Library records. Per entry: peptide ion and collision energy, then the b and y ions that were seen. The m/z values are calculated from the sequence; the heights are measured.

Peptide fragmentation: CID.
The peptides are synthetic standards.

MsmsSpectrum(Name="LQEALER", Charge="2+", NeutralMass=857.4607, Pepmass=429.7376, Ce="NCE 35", ms2=[
    (175.119,20,"y1"),
    (242.150,400,"b2"),
    (304.162,50,"y2"),
    (371.193,100,"b3"),
    (373.196,80,"y6^2"),
    (417.246,60,"y3"),
    (442.230,20,"b4"),
    (488.283,160,"y4"),
    (555.314,10,"b5"),
    (617.325,999,"y5"),
    (684.356,10,"b6"),
    (745.384,30,"y6")
])

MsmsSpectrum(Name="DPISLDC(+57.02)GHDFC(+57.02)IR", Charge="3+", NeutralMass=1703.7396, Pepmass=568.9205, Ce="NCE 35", ms2=[
    (213.087,30,"b2"),
    (298.155,20,"y4^2"),
    (326.171,110,"b3"),
    (413.203,50,"b4"),
    (498.216,90,"b9^2"),
    (526.287,20,"b5"),
    (532.724,120,"y8^2"),
    (555.730,20,"b10^2"),
    (590.237,210,"y9^2"),
    (595.302,20,"y4"),
    (641.314,30,"b6"),
    (646.779,340,"y10^2"),
    (690.295,999,"y11^2"),
    (710.329,20,"y5"),
    (746.837,420,"y12^2"),
    (765.821,20,"b13^2"),
    (795.364,20,"y13^2")
])

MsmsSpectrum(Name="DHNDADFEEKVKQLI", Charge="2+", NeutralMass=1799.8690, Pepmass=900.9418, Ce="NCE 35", ms2=[
    (253.093,10,"b2"),
    (367.136,30,"b3"),
    (373.245,20,"y3"),
    (482.163,70,"b4"),
    (501.340,90,"y4"),
    (553.200,60,"b5"),
    (600.408,40,"y5"),
    (601.241,20,"b10^2"),
    (650.776,50,"b11^2"),
    (660.364,10,"y11^2"),
    (668.227,150,"b6"),
    (714.823,90,"b12^2"),
    (717.877,20,"y12^2"),
    (728.503,90,"y6"),
    (774.899,80,"y13^2"),
    (778.852,320,"b13^2"),
    (815.295,100,"b7"),
    (835.394,999,"b14^2"),
    (843.428,859,"y14^2"),
    (857.545,130,"y7"),
    (944.338,130,"b8"),
    (986.588,70,"y8"),
    (1073.381,120,"b9"),
    (1133.656,200,"y9"),
    (1201.476,90,"b10"),
    (1248.683,70,"y10"),
    (1300.544,80,"b11"),
    (1319.721,110,"y11"),
    (1428.639,130,"b12"),
    (1434.747,50,"y12"),
    (1548.790,50,"y13")
])

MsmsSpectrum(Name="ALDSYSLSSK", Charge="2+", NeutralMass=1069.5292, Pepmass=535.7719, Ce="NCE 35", ms2=[
    (185.128,150,"b2"),
    (234.145,40,"y2"),
    (261.150,30,"y5^2"),
    (300.155,120,"b3"),
    (321.177,120,"y3"),
    (342.682,30,"y6^2"),
    (386.198,20,"y7^2"),
    (387.187,110,"b4"),
    (434.261,100,"y4"),
    (443.711,90,"y8^2"),
    (500.253,150,"y9^2"),
    (521.293,320,"y5"),
    (550.251,60,"b5"),
    (637.283,40,"b6"),
    (684.356,220,"y6"),
    (750.367,100,"b7"),
    (771.388,200,"y7"),
    (837.399,50,"b8"),
    (886.415,999,"y8"),
    (924.431,30,"b9")
])

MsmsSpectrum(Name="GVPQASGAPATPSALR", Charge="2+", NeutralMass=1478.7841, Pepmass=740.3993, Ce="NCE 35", ms2=[
    (453.246,20,"b5"),
    (540.278,20,"b6"),
    (543.325,60,"y5"),
    (597.299,10,"b7"),
    (644.373,20,"y6"),
    (662.354,999,"y14^2"),
    (668.336,120,"b8"),
    (812.462,240,"y8"),
    (883.500,30,"y9"),
    (937.474,40,"b11"),
    (940.521,60,"y10"),
    (1027.553,50,"y11"),
    (1098.590,20,"y12")
])

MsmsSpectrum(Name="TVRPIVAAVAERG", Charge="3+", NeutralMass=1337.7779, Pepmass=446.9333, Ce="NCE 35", ms2=[
    (201.123,20,"b2"),
    (232.140,30,"y2"),
    (266.148,170,"y5^2"),
    (284.184,10,"b5^2"),
    (301.666,110,"y6^2"),
    (333.719,100,"b6^2"),
    (337.185,120,"y7^2"),
    (357.224,20,"b3"),
    (361.183,320,"y3"),
    (369.237,340,"b7^2"),
    (386.719,30,"y8^2"),
    (404.756,719,"b8^2"),
    (432.220,999,"y4"),
    (454.277,490,"b4"),
    (489.808,659,"b10^2"),
    (491.788,10,"y10^2"),
    (531.289,400,"y5"),
    (554.330,60,"b11^2"),
    (567.361,60,"b5"),
    (569.838,30,"y11^2"),
    (602.326,130,"y6"),
    (632.380,50,"b12^2"),
    (666.430,130,"b6"),
    (673.363,40,"y7"),
    (737.467,120,"b7"),
    (808.504,260,"b8")
])

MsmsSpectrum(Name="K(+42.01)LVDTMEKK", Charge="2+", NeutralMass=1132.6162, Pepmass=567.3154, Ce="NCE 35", ms2=[
    (275.208,150,"y2"),
    (284.197,260,"b2"),
    (383.265,250,"b3"),
    (404.250,30,"y3"),
    (498.292,300,"b4"),
    (535.291,60,"y4"),
    (599.340,20,"b5"),
    (636.339,450,"y5"),
    (730.380,30,"b6"),
    (751.365,450,"y6"),
    (850.434,999,"y7"),
    (859.423,180,"b7"),
    (963.518,100,"y8"),
    (987.518,70,"b8")
])